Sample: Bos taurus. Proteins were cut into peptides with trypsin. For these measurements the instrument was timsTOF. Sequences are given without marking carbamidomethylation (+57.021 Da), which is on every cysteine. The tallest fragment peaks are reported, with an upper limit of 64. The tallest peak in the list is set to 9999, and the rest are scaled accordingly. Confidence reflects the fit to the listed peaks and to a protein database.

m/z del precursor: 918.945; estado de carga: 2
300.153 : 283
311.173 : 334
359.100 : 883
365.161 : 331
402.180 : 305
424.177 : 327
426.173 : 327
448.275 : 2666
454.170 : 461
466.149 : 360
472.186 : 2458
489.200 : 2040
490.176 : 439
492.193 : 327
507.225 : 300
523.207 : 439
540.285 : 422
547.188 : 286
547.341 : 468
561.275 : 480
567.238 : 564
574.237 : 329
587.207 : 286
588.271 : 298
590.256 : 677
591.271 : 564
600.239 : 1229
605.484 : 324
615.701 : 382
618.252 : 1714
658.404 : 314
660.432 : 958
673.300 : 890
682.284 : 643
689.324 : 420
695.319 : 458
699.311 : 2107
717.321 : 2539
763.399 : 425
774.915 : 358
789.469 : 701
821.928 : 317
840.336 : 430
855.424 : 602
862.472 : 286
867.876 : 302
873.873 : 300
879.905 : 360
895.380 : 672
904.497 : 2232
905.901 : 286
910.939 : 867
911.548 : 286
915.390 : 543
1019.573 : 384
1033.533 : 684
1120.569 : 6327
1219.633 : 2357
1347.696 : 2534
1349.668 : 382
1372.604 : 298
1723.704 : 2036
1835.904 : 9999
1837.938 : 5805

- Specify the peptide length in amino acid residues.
  The peptide has 16 residues.

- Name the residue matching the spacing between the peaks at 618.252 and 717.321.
  Observed difference: 99.069. Matching residue: valine (V). Residue mass: 99.068.

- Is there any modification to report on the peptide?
  No, none to report.

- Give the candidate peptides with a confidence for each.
  ECSLQVSEDELVSTLK
Chance of being right: 99%

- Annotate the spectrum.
  359.100 b3-H2O; 448.275 y4; 472.186 b4-H2O; 547.341 y5; 590.256 a5; 600.239 b5-H2O; 618.252 b5; 660.432 y6; 689.324 a6; 699.311 b6-H2O; 717.321 b6; 789.469 y7; 904.497 y8; 915.390 b8-H2O; 1033.533 y9; 1120.569 y10; 1219.633 y11; 1347.696 y12

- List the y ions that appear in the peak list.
  y4, y5, y6, y7, y8, y9, y10, y11 and y12.